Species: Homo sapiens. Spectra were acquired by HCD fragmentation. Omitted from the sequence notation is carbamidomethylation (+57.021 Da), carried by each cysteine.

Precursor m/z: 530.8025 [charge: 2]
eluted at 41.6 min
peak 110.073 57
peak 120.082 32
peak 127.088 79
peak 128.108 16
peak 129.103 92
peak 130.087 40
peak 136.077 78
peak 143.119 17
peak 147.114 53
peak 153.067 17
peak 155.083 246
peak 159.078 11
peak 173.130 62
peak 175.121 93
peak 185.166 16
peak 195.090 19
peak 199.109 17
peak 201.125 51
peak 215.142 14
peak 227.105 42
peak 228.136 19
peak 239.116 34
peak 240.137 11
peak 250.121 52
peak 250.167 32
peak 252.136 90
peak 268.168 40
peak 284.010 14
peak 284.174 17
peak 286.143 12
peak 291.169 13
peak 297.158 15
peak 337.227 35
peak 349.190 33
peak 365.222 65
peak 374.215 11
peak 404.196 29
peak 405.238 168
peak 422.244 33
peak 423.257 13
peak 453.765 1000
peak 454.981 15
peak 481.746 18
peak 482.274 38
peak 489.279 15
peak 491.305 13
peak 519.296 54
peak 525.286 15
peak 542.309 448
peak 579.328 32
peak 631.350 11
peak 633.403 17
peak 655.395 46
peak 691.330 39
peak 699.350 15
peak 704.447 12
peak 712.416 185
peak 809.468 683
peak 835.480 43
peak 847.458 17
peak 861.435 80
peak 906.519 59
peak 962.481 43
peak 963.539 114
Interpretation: PGPPGLPAQAR
Assignment confidence: 99%
Mods: none
Formula: C47H77N15O13
Intensity explained: 73%
Bond coverage: 8 of 10
Taxon: Homo sapiens
Observed mass: 1059.590 Da
Stretches of unproven order: P7-A8, Q9-A10
Peak identities:
m/z 453.765: y9++
m/z 809.468: y8
m/z 542.309: y5
m/z 155.083: b2
m/z 712.416: y7
m/z 405.238: y8++
m/z 963.539: y10
m/z 175.121: y1
m/z 252.136: b3
m/z 127.088: a2
m/z 365.222: PPGL internal
m/z 906.519: y9
m/z 519.296: b6
m/z 655.395: y6
m/z 268.168: PGL internal
m/z 482.274: y10++
m/z 349.190: b4
m/z 297.158: PAQ internal
m/z 525.286: y5-NH3
m/z 491.305: a6
m/z 374.215: y3